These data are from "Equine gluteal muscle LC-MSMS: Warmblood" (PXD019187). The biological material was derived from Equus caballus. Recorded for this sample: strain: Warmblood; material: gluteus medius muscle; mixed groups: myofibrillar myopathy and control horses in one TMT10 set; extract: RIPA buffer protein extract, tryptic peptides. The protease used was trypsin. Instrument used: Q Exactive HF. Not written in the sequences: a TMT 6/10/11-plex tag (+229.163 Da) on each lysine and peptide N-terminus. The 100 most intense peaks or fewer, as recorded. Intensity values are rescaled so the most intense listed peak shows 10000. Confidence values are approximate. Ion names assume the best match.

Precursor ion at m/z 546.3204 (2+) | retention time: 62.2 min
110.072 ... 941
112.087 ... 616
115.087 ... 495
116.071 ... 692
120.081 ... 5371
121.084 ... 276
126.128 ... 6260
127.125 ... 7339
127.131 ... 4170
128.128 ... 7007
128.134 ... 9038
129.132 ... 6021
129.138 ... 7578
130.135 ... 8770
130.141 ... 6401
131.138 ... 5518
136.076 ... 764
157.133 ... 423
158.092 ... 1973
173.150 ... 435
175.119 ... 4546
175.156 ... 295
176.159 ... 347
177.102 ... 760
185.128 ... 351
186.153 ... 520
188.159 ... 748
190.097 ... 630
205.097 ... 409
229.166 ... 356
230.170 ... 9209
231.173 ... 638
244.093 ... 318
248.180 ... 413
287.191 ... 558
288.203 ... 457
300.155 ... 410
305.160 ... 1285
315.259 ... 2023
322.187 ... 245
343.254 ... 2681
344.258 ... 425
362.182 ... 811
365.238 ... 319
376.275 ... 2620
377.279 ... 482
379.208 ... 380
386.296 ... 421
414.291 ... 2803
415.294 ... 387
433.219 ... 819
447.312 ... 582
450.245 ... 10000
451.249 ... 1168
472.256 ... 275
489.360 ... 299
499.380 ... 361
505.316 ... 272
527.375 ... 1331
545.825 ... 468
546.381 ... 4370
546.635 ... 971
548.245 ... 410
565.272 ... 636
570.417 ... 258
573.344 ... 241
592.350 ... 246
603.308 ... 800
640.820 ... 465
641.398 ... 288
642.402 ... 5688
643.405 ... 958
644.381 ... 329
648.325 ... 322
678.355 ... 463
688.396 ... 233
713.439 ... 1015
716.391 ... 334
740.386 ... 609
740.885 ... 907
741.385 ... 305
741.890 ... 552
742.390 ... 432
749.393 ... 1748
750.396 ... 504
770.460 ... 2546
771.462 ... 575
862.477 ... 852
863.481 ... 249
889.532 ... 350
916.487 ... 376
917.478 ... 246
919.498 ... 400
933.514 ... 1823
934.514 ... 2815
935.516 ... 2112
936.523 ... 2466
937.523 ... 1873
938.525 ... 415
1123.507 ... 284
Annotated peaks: 175.119 y1 +R | 322.187 y2 +F | 379.208 y3 +G | 450.245 y4 +A | 565.272 y5 +D | 678.355 y6 +I | 749.393 y7 +A | 343.254 b1 +L | 414.291 b2 +A | 527.375 b3 +I | 642.402 b4 +D | 713.439 b5 +A | 770.460 b6 +G | 158.092 y1-17 | 305.160 y2-17 | 362.182 y3-17 | 433.219 y4-17 | 548.245 y5-17 | 315.259 a1 | 386.296 a2 | 499.380 a3 | 157.133 internal AI-28 | 177.102 internal GF-28 | 185.128 internal AI | 205.097 internal GF | 244.093 internal DAG | 300.155 internal AID | 112.087 imm(R-17) | 120.081 imm(F) | 230.170 cleaved tag | 126.128 tag reporter | 127.125 tag reporter | 127.131 tag reporter | 128.128 tag reporter | 128.134 tag reporter | 129.132 tag reporter | 129.138 tag reporter | 130.135 tag reporter | 130.141 tag reporter | 131.138 tag reporter | 121.084 imm(F) isotope | 231.173 cleaved tag isotope | 344.258 b1 isotope | 415.294 b2 isotope | 451.249 y4 isotope | 643.405 b4 isotope | 750.396 y7 isotope | 771.462 b6 isotope
Suggested sequence: LAIDAGFR
Posterior probability: 99%
Elemental formula: C47[13C]4H83N12[15N]O13
Matched intensity: 77%
Observed mass: 1090.626 Da
Residues the ladder does not order: none